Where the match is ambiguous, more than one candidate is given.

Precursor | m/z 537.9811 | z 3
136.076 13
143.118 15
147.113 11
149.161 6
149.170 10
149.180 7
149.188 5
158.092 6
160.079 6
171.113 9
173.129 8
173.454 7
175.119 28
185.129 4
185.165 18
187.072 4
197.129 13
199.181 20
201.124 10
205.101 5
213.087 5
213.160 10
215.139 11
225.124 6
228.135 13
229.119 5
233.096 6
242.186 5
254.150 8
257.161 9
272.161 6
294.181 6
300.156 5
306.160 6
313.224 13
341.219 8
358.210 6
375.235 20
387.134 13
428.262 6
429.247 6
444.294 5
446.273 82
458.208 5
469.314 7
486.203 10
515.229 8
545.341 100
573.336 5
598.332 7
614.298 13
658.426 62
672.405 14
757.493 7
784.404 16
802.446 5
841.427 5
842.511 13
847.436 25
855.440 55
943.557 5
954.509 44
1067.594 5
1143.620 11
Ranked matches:
  LGGLKPDCAVIVATVR: toss-up, 50%
  LGGIKPDCAVIVATVR: toss-up, 50%
What each peak is (best match): {"175.119": "y1", "375.235": "y3", "446.273": "y4", "545.341": "y5", "658.426": "y6", "757.493": "y7", "1143.620": "y11", "171.113": "b2", "228.135": "b3", "341.219": "b4", "469.314": "b5", "784.404": "b8", "855.440": "b9", "954.509": "b10", "1067.594": "b11", "158.092": "y1-NH3", "257.161": "y2-NH3", "358.210": "y3-NH3", "428.262": "y4-H2O", "429.247": "y4-NH3", "143.118": "a2", "313.224": "a4", "173.129": "int TV-CO", "185.165": "int VI-CO", "201.124": "int TV", "213.087": "int PD", "213.160": "int VI", "242.186": "int LK", "254.150": "int VAT-H2O", "272.161": "int VAT", "387.134": "int PDCA", "486.203": "int PDCAV"}

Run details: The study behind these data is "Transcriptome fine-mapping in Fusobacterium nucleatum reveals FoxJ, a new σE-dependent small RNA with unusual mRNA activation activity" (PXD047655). The sample was taken from Fusobacterium nucleatum subsp. nucleatum ATCC 23726. The peptides come from proteins digested with trypsin. MS/MS on Orbitrap Fusion, fragmentation by HCD.